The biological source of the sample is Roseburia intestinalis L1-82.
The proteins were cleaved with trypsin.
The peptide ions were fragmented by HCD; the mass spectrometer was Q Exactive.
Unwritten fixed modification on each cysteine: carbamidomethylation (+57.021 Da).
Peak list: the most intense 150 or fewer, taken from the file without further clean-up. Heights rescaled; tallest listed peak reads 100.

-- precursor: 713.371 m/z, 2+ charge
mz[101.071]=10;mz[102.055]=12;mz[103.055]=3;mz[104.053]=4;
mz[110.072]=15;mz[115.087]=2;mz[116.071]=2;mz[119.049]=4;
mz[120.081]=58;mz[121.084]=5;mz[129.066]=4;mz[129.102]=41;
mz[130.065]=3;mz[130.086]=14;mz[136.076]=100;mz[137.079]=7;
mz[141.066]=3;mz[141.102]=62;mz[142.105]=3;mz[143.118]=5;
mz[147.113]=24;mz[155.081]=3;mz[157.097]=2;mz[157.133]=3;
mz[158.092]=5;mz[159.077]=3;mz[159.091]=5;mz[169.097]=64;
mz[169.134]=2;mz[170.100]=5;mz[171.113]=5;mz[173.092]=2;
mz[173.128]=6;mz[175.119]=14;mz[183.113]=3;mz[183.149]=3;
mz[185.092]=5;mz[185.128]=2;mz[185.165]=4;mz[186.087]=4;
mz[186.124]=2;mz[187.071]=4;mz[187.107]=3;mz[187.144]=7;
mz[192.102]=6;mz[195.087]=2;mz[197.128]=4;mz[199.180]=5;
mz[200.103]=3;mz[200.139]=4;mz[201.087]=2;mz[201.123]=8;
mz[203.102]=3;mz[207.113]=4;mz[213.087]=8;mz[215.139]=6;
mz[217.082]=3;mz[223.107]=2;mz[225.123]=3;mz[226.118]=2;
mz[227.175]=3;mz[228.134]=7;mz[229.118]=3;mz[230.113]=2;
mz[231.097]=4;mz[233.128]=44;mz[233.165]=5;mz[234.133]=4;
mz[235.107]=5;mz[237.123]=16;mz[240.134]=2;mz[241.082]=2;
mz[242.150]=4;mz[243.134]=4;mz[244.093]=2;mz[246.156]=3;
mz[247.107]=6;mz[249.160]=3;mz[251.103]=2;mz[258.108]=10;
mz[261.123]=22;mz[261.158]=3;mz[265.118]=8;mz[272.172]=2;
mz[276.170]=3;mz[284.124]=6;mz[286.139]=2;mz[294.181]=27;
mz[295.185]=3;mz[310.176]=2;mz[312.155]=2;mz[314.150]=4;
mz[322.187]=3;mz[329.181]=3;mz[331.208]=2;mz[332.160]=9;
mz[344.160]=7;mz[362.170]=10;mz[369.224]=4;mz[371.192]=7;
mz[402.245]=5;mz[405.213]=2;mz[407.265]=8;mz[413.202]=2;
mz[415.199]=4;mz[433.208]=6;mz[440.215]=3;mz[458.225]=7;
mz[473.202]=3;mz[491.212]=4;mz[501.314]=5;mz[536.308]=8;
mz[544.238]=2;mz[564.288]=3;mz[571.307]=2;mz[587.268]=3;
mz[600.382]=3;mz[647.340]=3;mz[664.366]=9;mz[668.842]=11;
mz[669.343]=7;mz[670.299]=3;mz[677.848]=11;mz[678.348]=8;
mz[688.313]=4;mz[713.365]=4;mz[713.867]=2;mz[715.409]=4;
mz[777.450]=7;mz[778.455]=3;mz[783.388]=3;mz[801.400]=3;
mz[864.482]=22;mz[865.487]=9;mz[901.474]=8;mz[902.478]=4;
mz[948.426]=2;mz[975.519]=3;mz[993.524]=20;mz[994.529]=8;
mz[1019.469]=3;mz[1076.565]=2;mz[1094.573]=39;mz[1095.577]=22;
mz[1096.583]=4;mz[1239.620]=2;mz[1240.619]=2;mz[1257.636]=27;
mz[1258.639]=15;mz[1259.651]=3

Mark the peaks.
147.113 y1 +K, 294.181 y2 +F, 407.265 y3 +I, 536.308 y4 +E, 664.366 y5 +Q, 777.450 y6 +L, 864.482 y7 +S, 993.524 y8 +E, 1094.573 y9 +T, 1257.636 y10 +Y, 677.848 y11^2+ +P, 169.097 b2 +AP, 332.160 b3 +Y, 433.208 b4 +T, 1019.469 b9, 129.102 y1-H2O, 130.086 y1-NH3, 276.170 y2-H2O, 647.340 y5-NH3, 975.519 y8-H2O, 1076.565 y9-H2O, 1239.620 y10-H2O, 668.842 y11-H2O^2+, 314.150 b3-H2O, 415.199 b4-H2O, 544.238 b5-H2O, 141.102 a2, 405.213 a4, 713.365 precursor^2+, 173.128 int SL-CO, 183.113 int SL-H2O, 201.123 int SL, 203.102 int TE-CO, 213.087 int TE-H2O, 215.139 int EI-CO, 217.082 int ES, 225.123 int EI-H2O, 230.113 int QE-CO, 231.097 int TE, 233.128 int PY-CO, 233.165 int IF-CO, 237.123 int YT-CO, 242.150 int LQ, 243.134 int EI, 247.107 int YT-H2O, 258.108 int QE, 261.123 int PY, 261.158 int IF, 265.118 int YT, 329.181 int SLQ, 344.160 int PYT-H2O, 362.170 int PYT, 371.192 int LQE, 458.225 int ESLQ, 491.212 int PYTE, 101.071 immonium Q, 102.055 immonium E, 120.081 immonium F, 136.076 immonium Y, 121.084 immonium F M+1, 137.079 immonium Y M+1, 142.105 a2 M+1, 170.100 b2 M+1, 234.133 int PY-CO M+1, 295.185 y2 M+1, 669.343 y11-H2O^2+ M+1, 678.348 y11^2+ M+1, 713.867 precursor^2+ M+1, 778.455 y6 M+1, 865.487 y7 M+1, 994.529 y8 M+1, 1095.577 y9 M+1, 1096.583 y9 M+2, 1240.619 y10-H2O M+1, 1258.639 y10 M+1, 1259.651 y10 M+2

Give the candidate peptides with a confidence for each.
APYTESLQEIFK
Reliability: 99%